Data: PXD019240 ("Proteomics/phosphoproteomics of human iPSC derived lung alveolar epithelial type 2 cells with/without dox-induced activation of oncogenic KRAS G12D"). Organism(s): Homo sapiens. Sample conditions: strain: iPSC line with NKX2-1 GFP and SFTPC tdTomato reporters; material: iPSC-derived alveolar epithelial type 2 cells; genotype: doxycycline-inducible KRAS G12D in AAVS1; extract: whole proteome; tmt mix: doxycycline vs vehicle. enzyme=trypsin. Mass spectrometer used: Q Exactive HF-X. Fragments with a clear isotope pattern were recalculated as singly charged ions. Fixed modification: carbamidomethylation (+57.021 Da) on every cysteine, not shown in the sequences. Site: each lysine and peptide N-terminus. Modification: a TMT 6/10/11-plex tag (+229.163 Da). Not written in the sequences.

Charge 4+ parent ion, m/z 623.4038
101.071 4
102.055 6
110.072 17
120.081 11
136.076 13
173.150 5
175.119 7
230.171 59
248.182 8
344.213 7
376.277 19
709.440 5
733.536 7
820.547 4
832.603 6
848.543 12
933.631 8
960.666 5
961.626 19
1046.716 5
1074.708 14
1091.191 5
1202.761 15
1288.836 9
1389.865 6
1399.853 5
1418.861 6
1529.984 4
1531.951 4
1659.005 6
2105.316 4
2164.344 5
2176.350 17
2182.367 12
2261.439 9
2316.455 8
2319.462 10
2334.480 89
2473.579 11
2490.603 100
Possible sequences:
#1 NFKLLQSQLQVKK (confidence 99%)
Share of listed intensity explained: 57% | Bond coverage: 10 of 12 | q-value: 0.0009 | Protein: Splicing factor 45 (RBM17, Q96I25) | Organism: Homo sapiens
Interpreted peaks:
101.071 4 Q immonium
102.055 6 unassigned
110.072 17 unassigned
120.081 11 F immonium
136.076 13 unassigned
173.150 5 unassigned
175.119 7 unassigned
230.171 59 cleaved tag
248.182 8 unassigned
344.213 7 b1
376.277 19 y1
709.440 5 b8++
733.536 7 y2
820.547 4 a3
832.603 6 y3
848.543 12 b3
933.631 8 a4
960.666 5 y4
961.626 19 b4
1046.716 5 a5
1074.708 14 b5
1091.191 5 unassigned
1202.761 15 b6
1288.836 9 y7
1389.865 6 unassigned
1399.853 5 b8-H2O
1418.861 6 unassigned
1529.984 4 y9
1531.951 4 unassigned
1659.005 6 b10
2105.316 4 unassigned
2164.344 5 unassigned
2176.350 17 unassigned
2182.367 12 unassigned
2261.439 9 unassigned
2316.455 8 unassigned
2319.462 10 unassigned
2334.480 89 unassigned
2473.579 11 unassigned
2490.603 100 p